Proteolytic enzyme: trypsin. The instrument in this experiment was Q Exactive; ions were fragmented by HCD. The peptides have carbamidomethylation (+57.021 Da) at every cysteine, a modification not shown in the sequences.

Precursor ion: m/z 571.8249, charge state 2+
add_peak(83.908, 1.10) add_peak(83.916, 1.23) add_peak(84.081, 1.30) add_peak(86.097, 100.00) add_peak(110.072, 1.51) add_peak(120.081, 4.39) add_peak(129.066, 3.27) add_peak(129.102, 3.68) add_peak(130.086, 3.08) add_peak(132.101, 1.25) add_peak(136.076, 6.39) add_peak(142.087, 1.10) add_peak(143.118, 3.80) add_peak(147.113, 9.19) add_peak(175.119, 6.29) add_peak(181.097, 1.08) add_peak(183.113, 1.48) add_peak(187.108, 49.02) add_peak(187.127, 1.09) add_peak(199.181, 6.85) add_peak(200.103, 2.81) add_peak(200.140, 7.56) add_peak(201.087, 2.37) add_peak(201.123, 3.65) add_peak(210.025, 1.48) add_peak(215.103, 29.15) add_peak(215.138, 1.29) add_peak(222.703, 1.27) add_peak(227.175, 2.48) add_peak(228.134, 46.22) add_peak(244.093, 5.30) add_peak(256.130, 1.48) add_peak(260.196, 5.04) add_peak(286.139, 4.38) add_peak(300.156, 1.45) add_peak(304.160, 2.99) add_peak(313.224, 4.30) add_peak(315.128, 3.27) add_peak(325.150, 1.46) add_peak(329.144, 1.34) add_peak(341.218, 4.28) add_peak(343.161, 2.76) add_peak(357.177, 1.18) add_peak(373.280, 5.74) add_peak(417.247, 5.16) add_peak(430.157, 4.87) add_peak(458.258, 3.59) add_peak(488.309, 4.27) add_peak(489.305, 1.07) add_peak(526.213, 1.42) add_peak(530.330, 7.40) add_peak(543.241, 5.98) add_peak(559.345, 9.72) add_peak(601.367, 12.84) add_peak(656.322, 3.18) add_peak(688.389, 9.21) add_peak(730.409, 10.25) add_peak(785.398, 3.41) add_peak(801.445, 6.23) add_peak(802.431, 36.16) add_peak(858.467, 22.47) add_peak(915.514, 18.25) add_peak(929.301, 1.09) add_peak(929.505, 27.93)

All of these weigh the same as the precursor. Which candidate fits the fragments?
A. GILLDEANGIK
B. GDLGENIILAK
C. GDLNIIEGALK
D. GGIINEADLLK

D, peptide GGIINEADLLK. The b and y ion matches total 2 for A, 3 for B, 3 for C and 11 for D.

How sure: 0.99
Fragment ions: 84.08 -> immonium K-NH3 | 86.10 -> immonium L/I | 129.10 -> y1-H2O | 130.09 -> y1-NH3 | 147.11 -> y1 | 199.18 -> int(II-CO) | 200.14 -> a3 | 201.09 -> int(EA) | 227.18 -> int(II) | 228.13 -> b3 | 244.09 -> int(NE) | 260.20 -> y2 | 300.16 -> int(ADL) | 313.22 -> a4 | 315.13 -> int(NEA) | 341.22 -> b4 | 357.18 -> int(INE) | 373.28 -> y3 | 430.16 -> int(NEAD) | 458.26 -> y8^2+ | 488.31 -> y4 | 559.35 -> y5 | 688.39 -> y6 | 785.40 -> y7-NH3 | 802.43 -> y7 | 915.51 -> y8